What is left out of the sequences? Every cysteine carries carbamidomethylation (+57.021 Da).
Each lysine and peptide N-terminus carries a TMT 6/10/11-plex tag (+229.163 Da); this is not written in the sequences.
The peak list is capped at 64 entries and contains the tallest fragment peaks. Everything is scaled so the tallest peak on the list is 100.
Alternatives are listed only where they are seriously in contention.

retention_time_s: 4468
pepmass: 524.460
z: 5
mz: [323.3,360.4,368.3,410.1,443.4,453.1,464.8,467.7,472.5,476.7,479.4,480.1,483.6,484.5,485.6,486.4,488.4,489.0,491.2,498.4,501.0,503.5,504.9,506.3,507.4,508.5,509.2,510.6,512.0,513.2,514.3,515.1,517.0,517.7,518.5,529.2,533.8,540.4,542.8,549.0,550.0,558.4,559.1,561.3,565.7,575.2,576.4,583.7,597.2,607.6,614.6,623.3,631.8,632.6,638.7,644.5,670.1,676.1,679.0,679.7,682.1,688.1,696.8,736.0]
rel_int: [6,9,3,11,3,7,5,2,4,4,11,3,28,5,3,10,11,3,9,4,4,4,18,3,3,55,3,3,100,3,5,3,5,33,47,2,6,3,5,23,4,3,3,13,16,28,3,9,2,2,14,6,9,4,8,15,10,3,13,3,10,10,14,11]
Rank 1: KM(+15.99)EGDLNEMEIQLSQANR with a calcium ion in place of two protons (+37.947 Da) (unlocalised)
Probability: 90%
Other possibilities: none in contention
Precursor neutral mass: 2617.264 Da
Interpreted peaks: y3 (360.4), y4 (488.4), b5²⁺ (518.5), y9²⁺ (549.0), y5 or b6²⁺ (575.2), y10²⁺ (614.6), b7²⁺ (631.8), y11²⁺ (679.0), y12²⁺ (736.0)

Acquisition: The sample originates from Mus musculus. Cross-sectional aging study of hearts from genetically diverse Diversity Outbred mice at 6, 12 and 18 months of age, combining transcriptome and TMT proteome data to find age-related changes and genetic loci modulating them. Ten mice of mixed age and sex were labelled per TMT 10-plex batch, and each batch was fractionated. Sample conditions: strain: Diversity Outbred; material: heart; mixed in run: 10 mice of ages 6, 12 and 18 months, both sexes. Protease used: trypsin. Which instrument and fragmentation? Orbitrap Fusion and CID. Low-resolution MS/MS; allow 0.5 m/z on fragment masses.